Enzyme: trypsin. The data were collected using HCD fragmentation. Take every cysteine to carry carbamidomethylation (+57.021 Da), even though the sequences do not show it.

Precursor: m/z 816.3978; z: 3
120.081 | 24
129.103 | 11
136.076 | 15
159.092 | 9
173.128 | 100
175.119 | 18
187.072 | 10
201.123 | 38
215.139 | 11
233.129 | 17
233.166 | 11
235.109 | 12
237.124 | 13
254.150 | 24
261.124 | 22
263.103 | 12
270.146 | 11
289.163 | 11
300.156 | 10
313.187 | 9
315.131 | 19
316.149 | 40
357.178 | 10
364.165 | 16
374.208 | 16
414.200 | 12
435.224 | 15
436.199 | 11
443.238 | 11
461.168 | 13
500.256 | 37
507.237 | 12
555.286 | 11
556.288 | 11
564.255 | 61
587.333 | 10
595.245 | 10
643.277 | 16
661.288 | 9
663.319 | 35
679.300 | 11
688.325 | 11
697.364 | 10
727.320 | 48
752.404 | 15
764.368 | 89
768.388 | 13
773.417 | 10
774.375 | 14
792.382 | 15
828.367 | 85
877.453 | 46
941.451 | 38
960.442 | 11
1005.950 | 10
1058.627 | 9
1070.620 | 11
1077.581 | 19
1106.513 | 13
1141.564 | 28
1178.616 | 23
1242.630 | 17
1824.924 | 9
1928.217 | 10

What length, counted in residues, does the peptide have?
The peptide has 22 residues.

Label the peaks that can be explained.
120.081 (imm(F)); 136.076 (imm(Y)); 173.128 (a_2); 175.119 (y_1); 187.072 (int(GE)); 201.123 (b_2); 215.139 (int(IT)); 235.109 (int(FS)); 263.103 (int(DF)); 289.163 (y_2); 300.156 (int(EIG)); 315.131 (int(GEQ)); 316.149 (b_3); 357.178 (int(EQV)); 364.165 (y_6^2+); 414.200 (int(GEQV)); 435.224 (int(ITYG)); 436.199 (y_3); 443.238 (y_4-64); 500.256 (y_5-64); 507.237 (y_4); 564.255 (y_5); 661.288 (b_6-18); 663.319 (y_6-64); 679.300 (b_6); 727.320 (y_6); 764.368 (y_7-64); 774.375 (b_7-18); 792.382 (b_7); 828.367 (y_7); 877.453 (y_8-64); 941.451 (y_8); 960.442 (b_9-18); 1106.513 (b_10); 1141.564 (y_10); 1178.616 (y_11-64); 1242.630 (y_11)

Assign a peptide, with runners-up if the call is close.
TVDFSEIGEQVTSLITYGAM(ox)NR
Posterior probability: 99%

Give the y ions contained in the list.
y1, y2, y3, y4, y5, y6, y7, y8, y10 and y11.

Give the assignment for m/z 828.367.
m/z 828.367, ion y_7, the last 7 residues (TYGAMNR), charge 1+.

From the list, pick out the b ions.
b2, b3, b6, b7 and b10.

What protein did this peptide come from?
Sterile alpha motif domain-containing protein 9 (SAMD9, Q5K651), residues 767 to 788.